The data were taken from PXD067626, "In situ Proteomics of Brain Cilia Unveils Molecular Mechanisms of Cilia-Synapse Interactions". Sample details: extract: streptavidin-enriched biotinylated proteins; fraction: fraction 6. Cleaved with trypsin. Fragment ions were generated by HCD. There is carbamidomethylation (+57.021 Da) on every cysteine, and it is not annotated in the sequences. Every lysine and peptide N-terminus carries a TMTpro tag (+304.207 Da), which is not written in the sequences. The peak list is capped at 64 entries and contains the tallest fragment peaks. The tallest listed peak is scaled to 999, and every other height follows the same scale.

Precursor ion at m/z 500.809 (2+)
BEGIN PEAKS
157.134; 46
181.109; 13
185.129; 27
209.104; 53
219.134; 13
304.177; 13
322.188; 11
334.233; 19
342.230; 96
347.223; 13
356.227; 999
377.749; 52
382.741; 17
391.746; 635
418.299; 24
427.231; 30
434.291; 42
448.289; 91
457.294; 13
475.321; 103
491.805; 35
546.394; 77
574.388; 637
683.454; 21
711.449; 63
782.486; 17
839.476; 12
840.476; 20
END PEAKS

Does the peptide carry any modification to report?
No, none to report.

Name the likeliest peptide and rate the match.
LGVHALS (high, 98%)

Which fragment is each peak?
356.23	b4++
574.39	b3
391.75	b5++
475.32	b2
448.29	b6++
546.39	a3
711.45	b4
209.10	internal HA
157.13	internal AL-CO
491.81	prec-H2O++
427.23	y4
185.13	internal AL
418.30	b1
683.45	a4
382.74	b5-H2O++
782.49	b5
219.13	y2
181.11	internal HA-CO
347.22	b4-H2O++
322.19	internal HAL

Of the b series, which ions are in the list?
b1, b2, b3, b4, b5 and b6.

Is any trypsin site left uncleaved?
None.

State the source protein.
L-lactate dehydrogenase A chain (Ldha, P06151), residues 178 to 184.